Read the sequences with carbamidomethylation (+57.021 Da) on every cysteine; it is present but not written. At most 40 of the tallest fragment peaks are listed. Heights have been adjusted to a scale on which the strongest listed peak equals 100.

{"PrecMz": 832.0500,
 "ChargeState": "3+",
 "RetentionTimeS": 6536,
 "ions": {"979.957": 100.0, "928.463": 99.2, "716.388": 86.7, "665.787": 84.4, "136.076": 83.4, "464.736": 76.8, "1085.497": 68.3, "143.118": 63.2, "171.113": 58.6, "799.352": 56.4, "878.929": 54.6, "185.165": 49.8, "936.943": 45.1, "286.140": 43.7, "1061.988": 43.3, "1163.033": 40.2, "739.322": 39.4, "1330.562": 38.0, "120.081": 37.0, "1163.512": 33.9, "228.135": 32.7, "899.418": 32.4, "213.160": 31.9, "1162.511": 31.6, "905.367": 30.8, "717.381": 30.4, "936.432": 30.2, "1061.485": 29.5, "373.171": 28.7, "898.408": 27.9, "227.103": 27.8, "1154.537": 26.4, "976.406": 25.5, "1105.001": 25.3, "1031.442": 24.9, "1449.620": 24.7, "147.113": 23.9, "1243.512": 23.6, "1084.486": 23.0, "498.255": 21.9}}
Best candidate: VADSYSN[Deamidated]GYREPPEPDGWAGGLR
Confidence: 90%
Could also be: -
Formula: C109H156N30O38 | Precursor error: +3.4 ppm | Intensity explained: 53% | Bonds covered: 9 of 22 | From protein: OTU domain-containing protein 7B (OTUD7B, Q6GQQ9) | Position in protein: 771-793 | Measured neutral mass: 2493.128 Da | Residues the ladder does not order: V1-A2, G8-E11, P12-E14, P15-D16, G17-R23
Peak annotations: 716.39 is y7+, 928.46 is y9+, 464.74 is y9++, 878.93 is y16++, 936.43 is y17++, 979.96 is y18++, 1061.49 is y19++, 1105.00 is y20++, 1162.51 is y21++, 171.11 is b2+, 286.14 is b3+, 373.17 is b4+, 1243.51 is b11+, 143.12 is a2+, 227.10 is internal EP, 228.14 is internal GGL, 136.08 is imm Y, 1061.99 is y19++ iso1

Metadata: The analysed material came from Homo sapiens. The sample: material: cell line. The protease used was trypsin. Fragmentation was done with HCD.